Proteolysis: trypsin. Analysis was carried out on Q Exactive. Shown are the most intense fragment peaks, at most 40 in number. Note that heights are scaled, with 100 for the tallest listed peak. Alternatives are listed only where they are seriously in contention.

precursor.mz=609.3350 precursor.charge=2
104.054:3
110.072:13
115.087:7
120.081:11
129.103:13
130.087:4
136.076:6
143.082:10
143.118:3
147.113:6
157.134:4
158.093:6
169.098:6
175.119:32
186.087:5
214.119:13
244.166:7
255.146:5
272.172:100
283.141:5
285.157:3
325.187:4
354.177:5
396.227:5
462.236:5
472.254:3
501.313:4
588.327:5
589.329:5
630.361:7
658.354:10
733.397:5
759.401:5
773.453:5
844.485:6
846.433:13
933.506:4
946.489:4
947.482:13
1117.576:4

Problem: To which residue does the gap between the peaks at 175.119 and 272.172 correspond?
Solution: That is a gap of 97.053, so it matches proline (P) (residue mass 97.053).

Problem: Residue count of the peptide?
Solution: It has 12 residues.

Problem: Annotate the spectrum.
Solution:
115.087	a(2)+
120.081	imm(F)
143.082	b(2)+
158.093	y(1)-NH3+
175.119	y(1)+
214.119	b(3)+
255.146	y(2)-NH3+
272.172	y(2)+
285.157	b(4)+
354.177	b(5)-H2O+
462.236	int(FAKD)
733.397	y(6)+
933.506	y(8)+
946.489	b(10)+

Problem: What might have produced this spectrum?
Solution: AAAASIFAKDPR
Estimated probability: 99%

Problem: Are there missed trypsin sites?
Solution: Cleavage was missed after K9, for a total of 1.

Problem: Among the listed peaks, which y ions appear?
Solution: y1, y2, y6 and y8.